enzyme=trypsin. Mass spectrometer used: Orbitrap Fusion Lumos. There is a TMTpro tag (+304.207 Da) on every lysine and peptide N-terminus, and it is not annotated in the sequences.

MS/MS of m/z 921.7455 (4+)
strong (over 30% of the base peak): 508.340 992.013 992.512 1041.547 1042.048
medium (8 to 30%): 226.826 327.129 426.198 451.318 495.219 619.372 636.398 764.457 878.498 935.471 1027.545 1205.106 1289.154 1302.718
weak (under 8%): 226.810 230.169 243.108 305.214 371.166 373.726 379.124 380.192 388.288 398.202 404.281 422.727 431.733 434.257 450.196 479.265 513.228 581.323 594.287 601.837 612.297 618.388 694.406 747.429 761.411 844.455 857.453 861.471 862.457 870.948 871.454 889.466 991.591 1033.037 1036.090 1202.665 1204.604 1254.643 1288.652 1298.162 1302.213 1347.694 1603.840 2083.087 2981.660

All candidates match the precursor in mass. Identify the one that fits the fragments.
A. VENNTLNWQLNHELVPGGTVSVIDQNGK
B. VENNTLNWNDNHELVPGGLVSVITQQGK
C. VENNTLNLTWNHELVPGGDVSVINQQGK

It's C: VENNTLNLTWNHELVPGGDVSVINQQGK.

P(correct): 99%
Peak annotations:
451.318 → y1+
508.340 → y2+
636.398 → y3+
764.457 → y4+
878.498 → y5+
991.591 → y6+
404.281 → b1+
761.411 → b4+
862.457 → b5+
1202.665 → b8+
1603.840 → b11+
870.948 → b12++
935.471 → b13++
992.013 → b14++
1041.547 → b15++
1204.604 → b19++
618.388 → y3-H2O+
747.429 → y4-NH3+
861.471 → y5-NH3+
1033.037 → b15-NH3++
1288.652 → b21-H2O++
1289.154 → b21-NH3++
619.372 → a3+
243.108 → internal-NQ
327.129 → internal-PGGD
371.166 → internal-NQQ
380.192 → internal-HEL
426.198 → internal-PGGDV
513.228 → internal-PGGDVS
305.214 → tag ion
871.454 → b12++ iso1
992.512 → b14++ iso1
1042.048 → b15++ iso1